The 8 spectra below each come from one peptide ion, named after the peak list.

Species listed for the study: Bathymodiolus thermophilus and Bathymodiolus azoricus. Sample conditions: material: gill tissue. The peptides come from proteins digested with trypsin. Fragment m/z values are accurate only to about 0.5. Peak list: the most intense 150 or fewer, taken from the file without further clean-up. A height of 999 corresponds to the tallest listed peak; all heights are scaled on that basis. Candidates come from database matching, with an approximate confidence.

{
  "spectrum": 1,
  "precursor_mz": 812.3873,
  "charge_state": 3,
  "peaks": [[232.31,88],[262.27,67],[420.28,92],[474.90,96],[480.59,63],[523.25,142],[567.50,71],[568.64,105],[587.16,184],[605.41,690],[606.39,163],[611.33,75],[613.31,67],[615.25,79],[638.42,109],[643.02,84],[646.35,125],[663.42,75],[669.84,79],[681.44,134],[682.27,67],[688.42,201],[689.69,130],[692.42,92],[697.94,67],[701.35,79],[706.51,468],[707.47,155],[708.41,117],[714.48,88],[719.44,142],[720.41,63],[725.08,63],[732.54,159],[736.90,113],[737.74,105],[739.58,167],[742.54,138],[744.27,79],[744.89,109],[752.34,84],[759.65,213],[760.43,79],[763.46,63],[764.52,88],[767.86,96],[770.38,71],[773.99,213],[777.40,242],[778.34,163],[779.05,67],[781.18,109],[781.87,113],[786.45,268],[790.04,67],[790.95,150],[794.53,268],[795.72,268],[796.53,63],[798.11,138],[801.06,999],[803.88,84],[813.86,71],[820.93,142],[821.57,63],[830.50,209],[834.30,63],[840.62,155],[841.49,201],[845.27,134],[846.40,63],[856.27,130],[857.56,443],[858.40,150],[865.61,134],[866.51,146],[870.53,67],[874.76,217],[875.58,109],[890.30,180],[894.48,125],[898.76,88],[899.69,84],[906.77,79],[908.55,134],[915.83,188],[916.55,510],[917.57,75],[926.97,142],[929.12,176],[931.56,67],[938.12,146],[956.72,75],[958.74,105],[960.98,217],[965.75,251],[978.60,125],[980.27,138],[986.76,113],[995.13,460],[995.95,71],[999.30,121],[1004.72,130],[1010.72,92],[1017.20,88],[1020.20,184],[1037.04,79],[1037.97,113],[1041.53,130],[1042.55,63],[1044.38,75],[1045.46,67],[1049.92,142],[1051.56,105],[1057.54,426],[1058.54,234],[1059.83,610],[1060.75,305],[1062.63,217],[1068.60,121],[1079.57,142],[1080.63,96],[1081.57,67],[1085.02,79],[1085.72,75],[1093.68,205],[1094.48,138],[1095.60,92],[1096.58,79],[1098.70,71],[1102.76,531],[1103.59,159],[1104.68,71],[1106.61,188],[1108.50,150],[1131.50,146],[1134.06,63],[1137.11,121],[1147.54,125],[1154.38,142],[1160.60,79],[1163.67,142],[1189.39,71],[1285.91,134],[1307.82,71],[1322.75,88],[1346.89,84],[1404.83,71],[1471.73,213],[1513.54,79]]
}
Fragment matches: 232.31 [y2 +GR] | 420.28 [y4 +TS] | 605.41 [y6 +GQ] | 706.51 [y7 +T] | 777.40 [y8 +A] | 908.55 [y9 +M] | 965.75 [y10 +G] | 739.58 [y15^2] | 790.04 [y16^2 +T] | 1068.60 [y21^2] | 1160.60 [y23^2 +AL] | 744.27 [b7] | 857.56 [b8 +I] | 958.74 [b9 +T] | 1057.54 [b10 +V] | 643.02 [b12^2 +NI] | 764.52 [b15^2 +ADG] | 865.61 [b17^2 +MA] | 1102.76 [b22^2] | 688.42 [y7-18] | 995.13 [y20-18^2] | 613.31 [b6-17] | 606.39 [y6 isotope] | 707.47 [y7 isotope] | 858.40 [b8 isotope] | 1058.54 [b10 isotope]
Rank 1: DALENSNITVNIADGMATGQTSGR, probability 99%
Precursor mass error: +0.3 ppm | Intensity explained: 26% | Neutral mass: 2434.140 Da | Residues the ladder does not order: A2-L3, E4-N7, N11-I12, A13-D14, G19-Q20, T21-S22, G23-R24

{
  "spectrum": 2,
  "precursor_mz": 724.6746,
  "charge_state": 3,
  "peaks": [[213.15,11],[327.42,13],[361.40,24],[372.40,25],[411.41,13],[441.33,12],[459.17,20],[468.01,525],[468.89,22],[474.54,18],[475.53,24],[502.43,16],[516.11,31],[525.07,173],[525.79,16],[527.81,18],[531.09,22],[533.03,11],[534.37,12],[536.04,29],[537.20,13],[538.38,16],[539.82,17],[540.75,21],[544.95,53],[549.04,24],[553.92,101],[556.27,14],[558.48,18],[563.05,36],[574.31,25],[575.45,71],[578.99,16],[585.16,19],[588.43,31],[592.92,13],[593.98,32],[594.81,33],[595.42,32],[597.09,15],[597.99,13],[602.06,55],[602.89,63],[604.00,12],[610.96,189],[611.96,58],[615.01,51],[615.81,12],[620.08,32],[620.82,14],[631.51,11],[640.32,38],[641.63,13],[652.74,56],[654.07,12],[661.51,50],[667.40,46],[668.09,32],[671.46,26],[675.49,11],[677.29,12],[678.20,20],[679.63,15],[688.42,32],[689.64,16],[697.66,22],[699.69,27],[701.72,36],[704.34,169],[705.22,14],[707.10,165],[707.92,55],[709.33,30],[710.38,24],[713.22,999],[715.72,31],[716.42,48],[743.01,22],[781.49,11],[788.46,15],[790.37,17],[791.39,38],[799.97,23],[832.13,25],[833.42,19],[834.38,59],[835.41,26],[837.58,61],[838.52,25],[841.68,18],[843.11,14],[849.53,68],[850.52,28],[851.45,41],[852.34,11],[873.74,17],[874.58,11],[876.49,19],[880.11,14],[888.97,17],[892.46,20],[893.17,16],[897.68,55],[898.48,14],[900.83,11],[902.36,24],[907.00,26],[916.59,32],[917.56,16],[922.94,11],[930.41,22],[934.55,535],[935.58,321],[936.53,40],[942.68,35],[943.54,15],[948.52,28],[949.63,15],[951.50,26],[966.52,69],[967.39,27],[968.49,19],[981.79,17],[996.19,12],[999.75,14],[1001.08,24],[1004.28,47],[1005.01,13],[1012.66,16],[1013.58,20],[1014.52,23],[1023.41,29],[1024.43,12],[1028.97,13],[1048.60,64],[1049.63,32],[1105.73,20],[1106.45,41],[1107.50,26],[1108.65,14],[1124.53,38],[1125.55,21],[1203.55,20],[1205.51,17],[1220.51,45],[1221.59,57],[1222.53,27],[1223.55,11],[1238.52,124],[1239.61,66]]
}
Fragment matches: 837.58 [y7] | 934.55 [y8 +P] | 468.01 [y8^2] | 1048.60 [y9 +N] | 525.07 [y9^2] | 661.51 [y12^2 +DGT] | 743.01 [y13^2 +Y] | 951.50 [y17^2] | 459.17 [b5] | 574.31 [b6 +D] | 688.42 [b7 +N] | 851.45 [b8 +Y] | 966.52 [b9 +D] | 1023.41 [b10 +G] | 1124.53 [b11 +T] | 1238.52 [b12 +N] | 704.34 [y6-18] | 916.59 [y8-18] | 834.38 [b8-17] | 1106.45 [b11-18] | 553.92 [b11-18^2] | 1220.51 [b12-18] | 610.96 [b12-18^2] | 705.22 [y6-18 isotope] | 835.41 [b8-17 isotope] | 838.52 [y7 isotope] | 852.34 [b8 isotope] | 917.56 [y8-18 isotope] | 935.58 [y8 isotope] | 967.39 [b9 isotope] | 1024.43 [b10 isotope] | 1049.63 [y9 isotope] | 1125.55 [b11 isotope] | 1239.61 [b12 isotope]
Rank 1: VGNTSDNYDGTNPDFTITLK, probability 99%
Precursor mass error: +0.1 ppm | Intensity explained: 44% | Neutral mass: 2171.002 Da | Residues the ladder does not order: V1-N3, T4-S5, D14-K20

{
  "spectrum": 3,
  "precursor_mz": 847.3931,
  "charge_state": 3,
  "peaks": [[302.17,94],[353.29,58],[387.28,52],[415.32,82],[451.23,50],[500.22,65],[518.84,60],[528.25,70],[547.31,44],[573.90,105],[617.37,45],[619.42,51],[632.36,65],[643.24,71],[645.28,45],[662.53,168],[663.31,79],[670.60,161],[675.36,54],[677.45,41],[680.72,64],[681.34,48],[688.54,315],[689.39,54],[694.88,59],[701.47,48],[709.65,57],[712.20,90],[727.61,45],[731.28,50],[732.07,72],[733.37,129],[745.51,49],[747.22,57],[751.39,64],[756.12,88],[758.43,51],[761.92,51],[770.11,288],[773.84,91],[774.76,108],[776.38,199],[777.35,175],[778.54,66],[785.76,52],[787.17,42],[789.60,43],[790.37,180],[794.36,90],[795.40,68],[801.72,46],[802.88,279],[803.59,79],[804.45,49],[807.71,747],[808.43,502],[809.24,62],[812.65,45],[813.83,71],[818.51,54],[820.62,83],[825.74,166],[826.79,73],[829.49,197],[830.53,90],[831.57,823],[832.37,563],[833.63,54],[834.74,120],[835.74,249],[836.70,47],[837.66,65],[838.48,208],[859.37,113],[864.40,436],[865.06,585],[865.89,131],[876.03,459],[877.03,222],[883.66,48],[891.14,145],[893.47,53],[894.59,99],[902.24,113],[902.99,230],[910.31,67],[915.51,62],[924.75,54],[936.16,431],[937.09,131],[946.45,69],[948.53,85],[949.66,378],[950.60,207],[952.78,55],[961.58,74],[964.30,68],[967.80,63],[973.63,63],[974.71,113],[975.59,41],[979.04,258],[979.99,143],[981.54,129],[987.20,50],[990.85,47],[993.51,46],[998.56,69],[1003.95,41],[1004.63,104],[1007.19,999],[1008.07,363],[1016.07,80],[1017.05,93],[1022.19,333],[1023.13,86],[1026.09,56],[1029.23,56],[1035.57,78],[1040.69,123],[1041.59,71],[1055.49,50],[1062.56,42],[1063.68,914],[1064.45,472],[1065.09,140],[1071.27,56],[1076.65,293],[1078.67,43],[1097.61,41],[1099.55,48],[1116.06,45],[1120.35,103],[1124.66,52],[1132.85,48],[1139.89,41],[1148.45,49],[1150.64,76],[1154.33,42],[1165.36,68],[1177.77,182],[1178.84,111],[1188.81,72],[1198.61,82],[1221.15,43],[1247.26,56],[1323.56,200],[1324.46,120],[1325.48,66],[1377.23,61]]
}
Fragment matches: 1035.57 [y9] | 688.54 [y12^2 +PDQ] | 773.84 [y14^2 +GN] | 876.03 [y16^2 +GM(ox)] | 949.66 [y17^2 +F] | 1007.19 [y18^2 +D] | 1063.68 [y19^2 +I] | 1120.35 [y20^2 +I] | 1177.77 [y21^2 +D] | 302.17 [b3 +GED] | 415.32 [b4 +I] | 528.25 [b5 +I] | 643.24 [b6 +D] | 790.37 [b7 +F] | 1165.36 [b11]
Rank 1: GEDIIDFGM(ox)GNPDQPTPDHIVEK, probability 99%
Precursor mass error: +1.5 ppm | Intensity explained: 20% | Neutral mass: 2539.157 Da | Residues the ladder does not order: G1-E2, G8-M9, G10-N11, P12-Q14, P15-K23

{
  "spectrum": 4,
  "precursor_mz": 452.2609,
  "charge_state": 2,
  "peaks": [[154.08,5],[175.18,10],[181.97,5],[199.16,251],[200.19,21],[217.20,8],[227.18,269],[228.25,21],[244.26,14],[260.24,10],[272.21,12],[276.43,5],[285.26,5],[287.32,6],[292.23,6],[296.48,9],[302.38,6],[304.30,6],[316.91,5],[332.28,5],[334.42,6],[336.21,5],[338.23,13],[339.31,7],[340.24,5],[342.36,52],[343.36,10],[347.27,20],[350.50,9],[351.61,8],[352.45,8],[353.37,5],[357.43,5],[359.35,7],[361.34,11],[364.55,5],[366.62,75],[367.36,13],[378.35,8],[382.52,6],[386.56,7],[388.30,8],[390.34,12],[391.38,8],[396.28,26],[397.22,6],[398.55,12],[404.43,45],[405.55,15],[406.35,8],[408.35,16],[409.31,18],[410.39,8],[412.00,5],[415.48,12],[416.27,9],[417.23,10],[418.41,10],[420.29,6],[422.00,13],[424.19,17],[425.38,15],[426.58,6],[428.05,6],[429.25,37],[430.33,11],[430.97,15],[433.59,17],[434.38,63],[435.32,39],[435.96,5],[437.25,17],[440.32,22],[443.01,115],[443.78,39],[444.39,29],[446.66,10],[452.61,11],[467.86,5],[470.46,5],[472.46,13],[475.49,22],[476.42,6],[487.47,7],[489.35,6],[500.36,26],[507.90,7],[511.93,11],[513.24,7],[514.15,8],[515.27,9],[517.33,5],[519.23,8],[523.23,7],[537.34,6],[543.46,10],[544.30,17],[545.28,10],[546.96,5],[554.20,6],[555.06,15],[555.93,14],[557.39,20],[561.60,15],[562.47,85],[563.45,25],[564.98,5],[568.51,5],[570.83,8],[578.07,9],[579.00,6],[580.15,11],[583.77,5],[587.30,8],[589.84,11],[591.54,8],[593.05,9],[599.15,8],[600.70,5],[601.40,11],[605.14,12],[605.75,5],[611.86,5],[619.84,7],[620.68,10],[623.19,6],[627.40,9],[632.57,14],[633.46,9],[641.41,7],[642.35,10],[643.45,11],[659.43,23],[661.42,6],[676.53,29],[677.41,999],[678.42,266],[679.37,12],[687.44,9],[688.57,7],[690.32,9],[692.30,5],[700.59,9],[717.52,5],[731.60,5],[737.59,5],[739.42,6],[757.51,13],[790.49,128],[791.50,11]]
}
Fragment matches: 404.43 [y4] | 475.49 [y5 +A] | 562.47 [y6 +S] | 677.41 [y7 +D] | 790.49 [y8 +L] | 227.18 [b2 +IL] | 342.36 [b3 +D] | 429.25 [b4 +S] | 500.36 [b5 +A] | 659.43 [y7-18] | 199.16 [a2] | 443.01 [prec-18^2] | 405.55 [y4 isotope] | 430.33 [b4 isotope] | 476.42 [y5 isotope] | 563.45 [y6 isotope] | 678.42 [y7 isotope] | 791.50 [y8 isotope]
Rank 1: ILDSAGSIK, probability 99%
Precursor mass error: -0.1 ppm | Intensity explained: 62% | Neutral mass: 902.507 Da | Residues the ladder does not order: G6-K9

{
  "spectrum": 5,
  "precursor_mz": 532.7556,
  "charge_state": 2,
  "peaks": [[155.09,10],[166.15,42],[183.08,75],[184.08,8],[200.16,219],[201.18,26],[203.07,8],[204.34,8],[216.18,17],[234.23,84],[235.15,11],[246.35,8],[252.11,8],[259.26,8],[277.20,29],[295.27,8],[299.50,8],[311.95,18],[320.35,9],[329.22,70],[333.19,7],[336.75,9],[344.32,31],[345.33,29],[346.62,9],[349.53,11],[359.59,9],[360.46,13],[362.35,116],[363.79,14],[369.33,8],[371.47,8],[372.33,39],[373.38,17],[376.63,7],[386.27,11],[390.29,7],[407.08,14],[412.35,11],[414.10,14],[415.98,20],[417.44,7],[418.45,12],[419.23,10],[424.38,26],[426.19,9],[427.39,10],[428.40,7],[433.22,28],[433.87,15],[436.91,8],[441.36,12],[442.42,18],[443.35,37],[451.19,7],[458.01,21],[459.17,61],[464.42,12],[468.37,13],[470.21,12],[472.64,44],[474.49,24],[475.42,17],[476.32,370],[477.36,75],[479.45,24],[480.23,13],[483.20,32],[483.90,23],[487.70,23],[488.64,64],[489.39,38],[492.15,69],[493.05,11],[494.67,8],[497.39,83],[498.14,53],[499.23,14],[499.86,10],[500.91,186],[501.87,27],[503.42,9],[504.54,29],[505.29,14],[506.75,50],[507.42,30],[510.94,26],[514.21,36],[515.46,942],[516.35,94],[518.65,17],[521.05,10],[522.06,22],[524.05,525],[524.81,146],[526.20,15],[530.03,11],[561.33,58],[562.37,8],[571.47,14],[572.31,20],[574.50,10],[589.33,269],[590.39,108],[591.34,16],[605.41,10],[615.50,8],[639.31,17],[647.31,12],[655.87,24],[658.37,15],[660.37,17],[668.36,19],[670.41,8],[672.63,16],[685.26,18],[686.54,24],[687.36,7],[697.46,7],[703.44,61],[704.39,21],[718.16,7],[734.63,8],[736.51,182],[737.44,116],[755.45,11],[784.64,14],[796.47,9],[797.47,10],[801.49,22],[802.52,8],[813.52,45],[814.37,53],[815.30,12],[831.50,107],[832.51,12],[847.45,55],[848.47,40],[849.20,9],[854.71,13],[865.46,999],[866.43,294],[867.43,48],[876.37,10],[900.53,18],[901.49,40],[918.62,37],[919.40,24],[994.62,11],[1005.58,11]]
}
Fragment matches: 234.23 [y2 +SK] | 362.35 [y3 +Q] | 476.32 [y4 +N] | 736.51 [y6 +M(ox)L] | 865.46 [y7 +E] | 497.39 [y8^2 +Q] | 200.16 [b2 +AQ] | 329.22 [b3 +E] | 703.44 [b6 +M(ox)LN] | 831.50 [b7 +Q] | 918.62 [b8 +S] | 344.32 [y3-18] | 847.45 [y7-18] | 183.08 [b2-17] | 813.52 [b7-18] | 814.37 [b7-17] | 901.49 [b8-17] | 561.33 [a5] | 589.33 [b5 or y5] | 524.05 [prec-18^2] | 477.36 [y4 isotope] | 704.39 [b6 isotope] | 815.30 [b7-17 isotope] | 832.51 [b7 isotope] | 866.43 [y7 isotope]
Rank 1: AQEM(ox)LNQSK, probability 99%
Precursor mass error: -0.2 ppm | Intensity explained: 51% | Neutral mass: 1063.497 Da | Residues the ladder does not order: M4-L5

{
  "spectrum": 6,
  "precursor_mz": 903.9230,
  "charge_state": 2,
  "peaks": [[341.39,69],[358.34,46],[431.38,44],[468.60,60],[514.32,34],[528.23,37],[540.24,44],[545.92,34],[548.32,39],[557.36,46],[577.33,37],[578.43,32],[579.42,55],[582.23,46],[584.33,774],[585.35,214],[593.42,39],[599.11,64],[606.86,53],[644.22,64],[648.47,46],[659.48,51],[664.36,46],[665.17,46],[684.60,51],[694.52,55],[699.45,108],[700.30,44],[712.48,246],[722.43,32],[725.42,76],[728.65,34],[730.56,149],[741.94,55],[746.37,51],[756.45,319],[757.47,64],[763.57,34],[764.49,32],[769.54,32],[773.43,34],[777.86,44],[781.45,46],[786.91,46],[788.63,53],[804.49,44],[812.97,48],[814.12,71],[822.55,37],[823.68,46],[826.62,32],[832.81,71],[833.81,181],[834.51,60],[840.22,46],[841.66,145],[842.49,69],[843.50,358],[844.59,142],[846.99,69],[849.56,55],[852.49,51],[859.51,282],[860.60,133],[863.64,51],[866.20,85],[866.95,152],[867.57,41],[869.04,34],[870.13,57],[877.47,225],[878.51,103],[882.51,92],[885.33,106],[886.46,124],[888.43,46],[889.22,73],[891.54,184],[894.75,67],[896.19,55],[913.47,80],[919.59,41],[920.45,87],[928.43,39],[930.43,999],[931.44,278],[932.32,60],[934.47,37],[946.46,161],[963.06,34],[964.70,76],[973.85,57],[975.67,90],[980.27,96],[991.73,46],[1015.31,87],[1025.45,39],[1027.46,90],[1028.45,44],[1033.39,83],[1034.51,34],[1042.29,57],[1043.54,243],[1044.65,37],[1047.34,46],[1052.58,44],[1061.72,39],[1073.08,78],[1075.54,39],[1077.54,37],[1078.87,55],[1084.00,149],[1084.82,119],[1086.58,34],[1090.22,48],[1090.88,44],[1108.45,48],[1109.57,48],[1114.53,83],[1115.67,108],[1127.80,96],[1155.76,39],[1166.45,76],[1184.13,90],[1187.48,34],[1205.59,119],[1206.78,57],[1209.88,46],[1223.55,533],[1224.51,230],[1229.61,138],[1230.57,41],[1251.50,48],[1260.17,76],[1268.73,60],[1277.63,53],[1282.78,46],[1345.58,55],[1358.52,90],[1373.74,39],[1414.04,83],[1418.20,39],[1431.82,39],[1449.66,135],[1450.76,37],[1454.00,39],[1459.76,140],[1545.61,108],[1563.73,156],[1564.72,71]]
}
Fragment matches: 358.34 [y3 +NPK] | 584.33 [y5 +PE] | 699.45 [y6 +D] | 756.45 [y7 +G] | 843.50 [y8 +S] | 930.43 [y9 +S] | 1043.54 [y10 +I] | 1114.53 [y11 +A] | 1229.61 [y12 +D] | 1358.52 [y13 +E] | 1459.76 [y14 +T] | 730.56 [y14^2] | 877.47 [b8] | 1108.45 [b11 +SSG] | 1223.55 [b12 +D] | 1449.66 [b14 +PE] | 1563.73 [b15 +N] | 913.47 [y9-17] | 746.37 [b7-18] | 859.51 [b8-18] | 946.46 [b9-18] | 1205.59 [b12-18] | 1545.61 [b15-18] | 585.35 [y5 isotope] | 700.30 [y6 isotope] | 757.47 [y7 isotope] | 844.59 [y8 isotope] | 860.60 [b8-18 isotope] | 878.51 [b8 isotope] | 931.44 [y9 isotope] | 1044.65 [y10 isotope] | 1206.78 [b12-18 isotope] | 1224.51 [b12 isotope] | 1230.57 [y12 isotope] | 1450.76 [b14 isotope] | 1564.72 [b15 isotope]
Rank 1: FSITEDAISSGDPENPK, probability 99%
Precursor mass error: -0.3 ppm | Intensity explained: 49% | Neutral mass: 1805.831 Da | Residues the ladder does not order: F1-I3, P13-E14, P16-K17

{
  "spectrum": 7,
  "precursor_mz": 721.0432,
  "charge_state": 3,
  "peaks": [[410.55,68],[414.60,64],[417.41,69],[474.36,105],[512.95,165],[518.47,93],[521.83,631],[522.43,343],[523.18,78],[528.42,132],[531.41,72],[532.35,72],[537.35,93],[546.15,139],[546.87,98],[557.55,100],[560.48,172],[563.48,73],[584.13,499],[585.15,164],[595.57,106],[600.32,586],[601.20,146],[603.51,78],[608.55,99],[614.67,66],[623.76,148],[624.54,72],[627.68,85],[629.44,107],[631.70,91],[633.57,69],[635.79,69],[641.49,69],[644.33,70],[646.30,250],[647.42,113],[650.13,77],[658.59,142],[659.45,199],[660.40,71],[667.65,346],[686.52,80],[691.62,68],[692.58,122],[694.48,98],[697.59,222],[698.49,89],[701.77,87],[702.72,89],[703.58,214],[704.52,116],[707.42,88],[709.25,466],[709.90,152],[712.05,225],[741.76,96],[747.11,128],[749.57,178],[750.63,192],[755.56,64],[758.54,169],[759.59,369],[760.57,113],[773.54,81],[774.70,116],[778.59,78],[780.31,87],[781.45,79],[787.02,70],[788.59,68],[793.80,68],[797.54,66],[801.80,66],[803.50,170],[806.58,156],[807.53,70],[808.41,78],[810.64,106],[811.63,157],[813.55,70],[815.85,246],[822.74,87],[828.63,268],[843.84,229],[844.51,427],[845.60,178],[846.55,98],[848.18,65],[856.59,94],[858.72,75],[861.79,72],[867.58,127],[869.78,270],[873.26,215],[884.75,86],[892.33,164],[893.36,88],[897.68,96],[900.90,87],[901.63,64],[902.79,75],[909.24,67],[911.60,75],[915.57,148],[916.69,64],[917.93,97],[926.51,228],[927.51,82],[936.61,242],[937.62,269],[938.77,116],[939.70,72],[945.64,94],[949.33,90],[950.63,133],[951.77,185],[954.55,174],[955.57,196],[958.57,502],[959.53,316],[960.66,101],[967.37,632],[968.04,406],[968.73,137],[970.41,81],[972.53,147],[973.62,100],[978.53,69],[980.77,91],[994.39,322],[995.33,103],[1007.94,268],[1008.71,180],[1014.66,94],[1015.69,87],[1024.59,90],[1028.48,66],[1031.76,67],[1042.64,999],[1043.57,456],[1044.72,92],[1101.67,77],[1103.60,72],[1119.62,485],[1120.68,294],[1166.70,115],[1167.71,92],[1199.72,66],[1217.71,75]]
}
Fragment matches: 417.41 [y3 +ELR] | 518.47 [y4 +T] | 646.30 [y5 +Q] | 945.64 [y8 +DAI] | 1042.64 [y9 +P] | 521.83 [y9^2] | 595.57 [y10^2 +F] | 667.65 [y12^2 +SG] | 867.58 [y16^2] | 967.37 [y18^2 +SL] | 644.33 [b6] | 828.63 [b8 +AL] | 915.57 [b9 +S] | 972.53 [b10 +G] | 1119.62 [b11 +F] | 560.48 [b11^2] | 758.54 [b15^2] | 822.74 [b16^2 +Q] | 873.26 [b17^2 +T] | 937.62 [b18^2 +E] | 994.39 [b19^2 +L] | 759.59 [y6 or y14^2] | 647.42 [y5 isotope] | 916.69 [b9 isotope] | 973.62 [b10 isotope] | 1043.57 [y9 isotope] | 1120.68 [b11 isotope]
Rank 1: NISLESALSGFPDAIQTELR, probability 99%
Precursor mass error: +0.7 ppm | Intensity explained: 30% | Neutral mass: 2160.108 Da | Residues the ladder does not order: N1-I2, S3-L4, E5-S6, A7-L8, D13-I15

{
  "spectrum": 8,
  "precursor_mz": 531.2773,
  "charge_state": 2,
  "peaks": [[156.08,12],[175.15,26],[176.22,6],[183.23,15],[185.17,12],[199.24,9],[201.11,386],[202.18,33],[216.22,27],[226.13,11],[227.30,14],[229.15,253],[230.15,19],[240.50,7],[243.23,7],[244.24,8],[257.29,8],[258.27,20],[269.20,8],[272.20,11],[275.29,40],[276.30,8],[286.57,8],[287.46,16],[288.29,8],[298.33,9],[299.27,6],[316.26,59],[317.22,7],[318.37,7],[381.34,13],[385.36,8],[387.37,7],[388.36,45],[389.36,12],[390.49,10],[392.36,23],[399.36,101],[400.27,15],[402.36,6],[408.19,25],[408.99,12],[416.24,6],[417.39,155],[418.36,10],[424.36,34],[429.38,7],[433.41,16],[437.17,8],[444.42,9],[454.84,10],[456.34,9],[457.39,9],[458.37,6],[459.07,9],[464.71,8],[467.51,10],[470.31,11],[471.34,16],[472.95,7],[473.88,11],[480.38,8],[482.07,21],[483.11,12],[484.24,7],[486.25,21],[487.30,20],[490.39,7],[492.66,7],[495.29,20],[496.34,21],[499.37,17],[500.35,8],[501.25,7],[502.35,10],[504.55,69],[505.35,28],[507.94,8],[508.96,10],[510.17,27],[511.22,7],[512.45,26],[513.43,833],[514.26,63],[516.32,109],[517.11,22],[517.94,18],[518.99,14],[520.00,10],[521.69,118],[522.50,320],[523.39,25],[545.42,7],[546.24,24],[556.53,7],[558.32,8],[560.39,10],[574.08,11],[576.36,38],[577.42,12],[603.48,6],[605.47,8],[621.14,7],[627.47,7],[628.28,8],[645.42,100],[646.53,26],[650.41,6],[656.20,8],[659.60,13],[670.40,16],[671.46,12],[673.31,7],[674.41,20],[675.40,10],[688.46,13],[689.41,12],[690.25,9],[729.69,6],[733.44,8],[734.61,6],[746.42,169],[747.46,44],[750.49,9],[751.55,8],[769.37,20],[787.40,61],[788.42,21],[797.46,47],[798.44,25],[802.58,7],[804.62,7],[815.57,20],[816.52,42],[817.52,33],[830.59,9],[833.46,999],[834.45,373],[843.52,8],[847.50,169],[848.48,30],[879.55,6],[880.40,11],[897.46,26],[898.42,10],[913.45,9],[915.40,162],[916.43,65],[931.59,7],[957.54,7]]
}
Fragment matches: 275.29 [y2 +QK] | 388.36 [y3 +L] | 516.32 [y4 +Q] | 645.42 [y5 +E] | 746.42 [y6 +T] | 833.46 [y7 +S] | 417.39 [y7^2] | 229.15 [b2 +DI] | 316.26 [b3 +S] | 546.24 [b5 +TE] | 787.40 [b7 +QL] | 915.40 [b8 +Q] | 258.27 [y2-17] | 816.52 [y7-17] | 399.36 [b4-18] | 897.46 [b8-18] | 201.11 [a2] | 522.50 [prec-18^2] | 389.36 [y3 isotope] | 400.27 [b4-18 isotope] | 646.53 [y5 isotope] | 747.46 [y6 isotope] | 788.42 [b7 isotope] | 834.45 [y7 isotope] | 916.43 [b8 isotope]
Rank 1: DISTEQLQK, probability 99%
Precursor mass error: -0.0 ppm | Intensity explained: 57% | Neutral mass: 1060.540 Da | Residues the ladder does not order: D1-I2